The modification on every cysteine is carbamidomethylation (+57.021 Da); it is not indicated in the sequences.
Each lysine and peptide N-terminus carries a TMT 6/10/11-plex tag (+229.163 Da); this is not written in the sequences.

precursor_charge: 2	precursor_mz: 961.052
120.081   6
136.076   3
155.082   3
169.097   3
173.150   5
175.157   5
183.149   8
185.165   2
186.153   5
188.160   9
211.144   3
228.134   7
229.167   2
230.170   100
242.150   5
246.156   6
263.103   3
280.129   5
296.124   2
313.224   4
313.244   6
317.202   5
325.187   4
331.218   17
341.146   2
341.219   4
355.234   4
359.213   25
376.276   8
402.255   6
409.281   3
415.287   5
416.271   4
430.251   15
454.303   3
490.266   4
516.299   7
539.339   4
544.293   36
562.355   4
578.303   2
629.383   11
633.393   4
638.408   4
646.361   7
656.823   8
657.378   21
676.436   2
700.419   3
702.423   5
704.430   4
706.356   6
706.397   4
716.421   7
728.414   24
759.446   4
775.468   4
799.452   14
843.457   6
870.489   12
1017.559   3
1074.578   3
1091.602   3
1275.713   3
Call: EANLAAAFGKPINF
ID confidence: 99%
Not ruled out: n/a
Modifications: only the fixed ones
Elemental formula: C84[13C]8H143N19[15N]2O23
Calculated monoisotopic mass: 1920.0875 Da
Explained intensity: 70%
Bonds covered: 11 of 13
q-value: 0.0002
Protein match: Dihydrolipoyl dehydrogenase, mitochondrial (Dld, O08749)
Residues: 496-509
Species: Mus musculus
Observed mass: 1920.089 Da
Residues the ladder does not order: P11-I12, N13-F14
Fragment assignments: 230.170 cleaved tag, 544.293 b3, 359.213 b1, 728.414 b5, 657.378 b4, 331.218 a1, 430.251 b2, 799.452 b6, 870.489 b7, 629.383 a4, 183.149 PI-CO internal, 716.421 b10²⁺, 516.299 a3, 228.134 NL internal, 402.255 a2, 120.081 imm. F, 280.129 y2, 415.287 GK internal, 562.355 FGK internal, 490.266 y4, 325.187 PIN internal, 633.393 AFGK internal, 263.103 y2-NH3, 211.144 PI internal, 700.419 a5, 1074.578 b9, 1017.559 b8

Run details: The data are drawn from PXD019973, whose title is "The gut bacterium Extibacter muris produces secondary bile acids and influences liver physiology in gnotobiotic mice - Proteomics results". Source organism: Mus musculus. Recorded for this sample: material: liver. The protein sample was treated with trypsin for digestion. Spectrometer: Q Exactive HF.